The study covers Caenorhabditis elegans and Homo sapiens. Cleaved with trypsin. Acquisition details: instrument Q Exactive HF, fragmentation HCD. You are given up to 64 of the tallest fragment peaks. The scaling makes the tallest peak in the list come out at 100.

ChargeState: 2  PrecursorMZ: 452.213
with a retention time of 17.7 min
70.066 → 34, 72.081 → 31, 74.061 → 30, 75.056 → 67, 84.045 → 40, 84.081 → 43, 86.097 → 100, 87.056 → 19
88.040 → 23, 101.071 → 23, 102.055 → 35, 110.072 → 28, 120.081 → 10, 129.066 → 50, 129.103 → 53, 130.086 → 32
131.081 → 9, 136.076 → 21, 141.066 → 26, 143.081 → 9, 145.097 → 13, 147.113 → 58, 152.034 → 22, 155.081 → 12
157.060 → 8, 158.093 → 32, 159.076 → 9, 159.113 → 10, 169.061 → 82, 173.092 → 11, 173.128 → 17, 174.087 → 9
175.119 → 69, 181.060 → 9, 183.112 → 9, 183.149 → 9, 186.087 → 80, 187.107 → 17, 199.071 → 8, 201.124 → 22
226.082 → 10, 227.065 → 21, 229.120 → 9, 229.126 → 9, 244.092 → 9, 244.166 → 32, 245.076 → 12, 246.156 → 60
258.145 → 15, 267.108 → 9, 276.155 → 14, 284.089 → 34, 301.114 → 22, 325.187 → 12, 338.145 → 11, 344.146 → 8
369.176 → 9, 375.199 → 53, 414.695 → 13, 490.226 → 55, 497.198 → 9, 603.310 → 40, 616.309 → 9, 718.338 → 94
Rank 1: AGGDLDEAR (0.99)
Chemical formula: C35H58N12O16
Theoretical neutral mass: 902.4094 Da
Bond coverage: 7 of 8
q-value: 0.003
Protein match: Protein phosphatase 1 regulatory subunit 12C (PPP1R12C, Q9BZL4)
Measured neutral mass: 902.411 Da
Peptide ends: one end was not made by the enzyme
Peak labels:
immonium E-H2O	84.05
immonium L/I	86.10
immonium D	88.04
a2	101.07
immonium E	102.06
b2	129.07
a3	158.09
y1	175.12
b3	186.09
y2	246.16
b4	301.11
DLD internal	344.15
y3	375.20
y4	490.23
y5	603.31
y6	718.34